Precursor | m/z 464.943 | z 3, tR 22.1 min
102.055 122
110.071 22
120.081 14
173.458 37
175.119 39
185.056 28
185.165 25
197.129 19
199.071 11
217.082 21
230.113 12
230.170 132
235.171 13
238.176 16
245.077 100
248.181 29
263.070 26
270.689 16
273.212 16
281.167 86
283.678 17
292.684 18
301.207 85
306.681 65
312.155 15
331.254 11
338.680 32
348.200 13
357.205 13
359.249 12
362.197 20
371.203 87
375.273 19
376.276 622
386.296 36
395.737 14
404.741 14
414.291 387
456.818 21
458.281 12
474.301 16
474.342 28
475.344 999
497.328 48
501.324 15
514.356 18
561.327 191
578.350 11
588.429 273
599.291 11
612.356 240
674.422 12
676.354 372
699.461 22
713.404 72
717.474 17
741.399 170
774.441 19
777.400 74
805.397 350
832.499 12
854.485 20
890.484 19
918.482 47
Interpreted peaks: {"y1 +K[TMT6plex]": 376.276, "y2 +V": 475.344, "y2^2": 238.176, "y3 +I": 588.429, "y4 +E": 717.474, "y5 +D": 832.499, "b1 +[TMT6plex]-A": 301.207, "b2 +L": 414.291, "b3 +M[Oxidation]": 561.327, "b4 +D": 676.354, "b5 +E": 805.397, "b6 +I": 918.482, "y1-17": 359.249, "y4-18": 699.461, "b3-64": 497.328, "b4-64": 612.356, "b5-64": 741.399, "b6-64": 854.485, "a1": 273.212, "a2": 386.296, "a5": 777.400, "a6": 890.484, "internal DE-28": 217.082, "internal DE": 245.077, "internal M[Oxidation]D": 263.070, "imm(E)": 102.055, "tag ion": 230.170}
Candidates, best first:
#1 [TMT6plex]-ALM[Oxidation]DEIVK[TMT6plex] [99%]
Calculated monoisotopic mass: 1391.8100 Da
Matched intensity: 83%
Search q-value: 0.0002
Source protein: Phosphoglycerate kinase 2 (PGK2, P07205)
Protein positions: 354-361

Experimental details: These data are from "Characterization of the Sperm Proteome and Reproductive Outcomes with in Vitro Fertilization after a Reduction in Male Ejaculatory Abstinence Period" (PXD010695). The sample under study is from Homo sapiens. Sample conditions: material: sperm from semen; clinical group: normal. Proteins were cut into peptides with trypsin. MS2 spectra: HCD, acquired on Orbitrap Fusion.